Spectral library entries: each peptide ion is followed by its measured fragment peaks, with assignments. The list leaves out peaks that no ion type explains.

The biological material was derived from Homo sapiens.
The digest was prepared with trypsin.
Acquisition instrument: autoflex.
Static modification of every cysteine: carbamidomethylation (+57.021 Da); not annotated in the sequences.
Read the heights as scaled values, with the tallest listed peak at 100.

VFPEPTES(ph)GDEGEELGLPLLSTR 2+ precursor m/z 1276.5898
```text
219.146/3 [a_2],
227.101/6 [int PE],
276.166/3 [y_2],
310.139/2 [int EPT-H2O],
324.155/2 [int PEP],
328.147/2 [int EPT],
344.197/3 [b_3],
363.198/21 [y_3],
374.168/2 [int FPE],
425.201/4 [int PEPT],
473.236/3 [b_4],
476.281/8 [y_4],
554.241/7 [int PEPTE],
589.359/6 [y_5],
667.198/6 [int PTES(ph)GD],
668.408/2 [y_6-H2O],
669.395/4 [y_6-NH3],
686.415/100 [y_6],
799.501/13 [y_7],
800.382/2 [b_7],
856.521/35 [y_8],
869.404/4 [b_8-H3PO4],
969.605/16 [y_9],
991.486/37 [y_19-H3PO4^2],
1031.464/5 [y_19-H2O^2],
1040.471/25 [y_19^2],
1098.652/9 [y_10],
1104.531/33 [y_21-H3PO4^2],
1144.513/5 [y_21-H2O^2],
1153.519/18 [y_21^2],
1154.021/28 [y_21^2 13C],
1227.059/4 [y_22^2],
1227.586/2 [precursor-H3PO4^2],
1284.711/6 [y_12]
```
Conf.: 95%

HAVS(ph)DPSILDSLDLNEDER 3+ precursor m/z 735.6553
```text
209.102/9 [b_2],
431.172/10 [int DSLD],
435.178/13 [b_8-H2O^2],
444.182/6 [b_8^2],
475.161/6 [b_4],
500.724/27 [b_9^2],
509.254/6 [b_10-H3PO4^2],
545.748/11 [y_9^2],
548.229/13 [y_4],
558.243/18 [b_10^2],
590.194/10 [b_5],
601.747/14 [b_11^2],
662.270/31 [y_5],
666.825/8 [b_13-H3PO4^2],
707.340/6 [y_12-H2O^2],
715.811/7 [b_13^2],
723.370/6 [b_14-H3PO4^2],
756.269/16 [b_7-H2O],
774.274/45 [b_7],
775.354/16 [y_6],
887.361/56 [b_8],
890.380/100 [y_7],
1000.445/15 [b_9],
1003.460/17 [y_8],
1090.502/16 [y_9],
1184.499/11 [b_11-H2O],
1205.526/14 [y_10],
1318.603/9 [y_11],
1430.633/6 [b_13]
```
Conf.: 99%

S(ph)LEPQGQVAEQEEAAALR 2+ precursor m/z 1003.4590
```text
312.151/3 [b_3-H3PO4],
411.198/10 [int PQGQ],
430.277/5 [y_4],
501.311/6 [y_5],
510.267/6 [int PQGQV],
537.266/3 [b_5-H3PO4],
581.304/7 [int PQGQVA],
635.245/3 [b_5],
722.340/6 [b_7-H3PO4],
742.364/2 [y_7-NH3],
759.387/2 [y_7],
789.891/4 [y_15-H2O^2],
790.376/2 [y_15-NH3^2],
798.898/100 [y_15^2],
820.316/2 [b_7],
821.409/5 [b_8-H3PO4],
854.908/2 [y_16-NH3^2],
887.458/7 [y_8],
1016.498/15 [y_9],
1087.533/20 [y_10],
1186.604/12 [y_11]
```
Conf.: 99%